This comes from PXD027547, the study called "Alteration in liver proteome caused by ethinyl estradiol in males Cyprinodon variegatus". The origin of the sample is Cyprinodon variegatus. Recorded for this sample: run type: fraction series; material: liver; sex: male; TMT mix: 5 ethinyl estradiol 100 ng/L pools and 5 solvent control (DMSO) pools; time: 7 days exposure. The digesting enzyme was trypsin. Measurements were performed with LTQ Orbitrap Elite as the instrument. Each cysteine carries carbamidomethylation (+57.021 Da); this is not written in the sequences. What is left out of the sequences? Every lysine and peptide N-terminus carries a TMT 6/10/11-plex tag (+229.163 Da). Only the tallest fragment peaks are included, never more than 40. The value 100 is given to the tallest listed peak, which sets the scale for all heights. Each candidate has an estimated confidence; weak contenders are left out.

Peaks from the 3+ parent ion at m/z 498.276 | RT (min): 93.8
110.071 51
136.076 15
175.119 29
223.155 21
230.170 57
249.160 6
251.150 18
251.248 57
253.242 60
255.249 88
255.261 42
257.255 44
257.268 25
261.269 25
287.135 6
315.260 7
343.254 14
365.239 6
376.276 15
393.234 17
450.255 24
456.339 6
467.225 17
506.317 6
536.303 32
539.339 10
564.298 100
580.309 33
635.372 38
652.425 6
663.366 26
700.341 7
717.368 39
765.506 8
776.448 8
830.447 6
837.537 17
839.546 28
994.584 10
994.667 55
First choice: YGNVIHLYER [0.99]
Modified residues: only the fixed ones
Elemental formula: C66[13C]4H106N17[15N]O18
Explained intensity: 47%
Order taken from the database: Y8-E9
Fragment annotation:
175.119,y1
467.225,y3
580.309,y4
717.368,y5
830.447,y6
393.234,b1
450.255,b2
564.298,b3
663.366,b4
776.448,b5
287.135,y2-NH3
700.341,y5-NH3
365.239,a1
536.303,a3
635.372,a4
110.071,H immonium
136.076,Y immonium
230.170,whole tag